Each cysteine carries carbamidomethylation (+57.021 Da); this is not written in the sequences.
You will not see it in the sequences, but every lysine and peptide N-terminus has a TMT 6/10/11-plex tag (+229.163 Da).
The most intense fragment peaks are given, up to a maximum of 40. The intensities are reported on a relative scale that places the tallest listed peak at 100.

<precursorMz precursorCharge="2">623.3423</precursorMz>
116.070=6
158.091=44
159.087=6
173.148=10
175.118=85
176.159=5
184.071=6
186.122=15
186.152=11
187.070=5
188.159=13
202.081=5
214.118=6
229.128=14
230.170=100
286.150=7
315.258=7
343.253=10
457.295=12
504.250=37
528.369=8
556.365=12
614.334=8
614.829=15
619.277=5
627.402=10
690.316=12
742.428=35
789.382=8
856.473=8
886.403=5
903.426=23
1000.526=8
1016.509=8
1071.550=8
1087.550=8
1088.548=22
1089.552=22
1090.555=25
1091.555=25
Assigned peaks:
175.118,y1
504.250,y5
619.277,y6
690.316,y7
789.382,y8
903.426,y9
343.253,b1
457.295,b2
556.365,b3
627.402,b4
742.428,b5
856.473,b6
1000.526,b8
1071.550,b9
158.091,y1-NH3
229.128,y2-NH3
286.150,y3-NH3
886.403,y9-NH3
315.258,a1
528.369,a3
614.334,p-H2O++
614.829,p-NH3++
184.071,int. NS-H2O
186.122,int. NV-CO
187.070,int. AD
202.081,int. NS
214.118,int. NV
230.170,whole tag
Possible sequences:
- LNVADNSGAR, almost certain, 99%
Mods: only the fixed ones
Chemical formula: C48[13C]4H89N16[15N]O18
Calculated monoisotopic mass: 1244.6676 Da
Explained intensity: 76%
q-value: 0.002
From protein: Large ribosomal subunit protein uL14c (rpl14, A0A0S2ICW7)
Residues: 8-17
Observed mass: 1244.670 Da
Peptide ends: one end was not made by the enzyme

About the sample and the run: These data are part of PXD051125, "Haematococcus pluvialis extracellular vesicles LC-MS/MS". Sample conditions: organism: Haematococcus pluvialis; material: extracellular vesicles from culture medium; treatment: high light (350 µmol/m2/s) and sodium acetate (45 mM) stress; extract: exosome protein extraction kit, tryptic peptides; method: TMT labelling, HPLC fractionation, LC-MS/MS. Proteolysis: trypsin.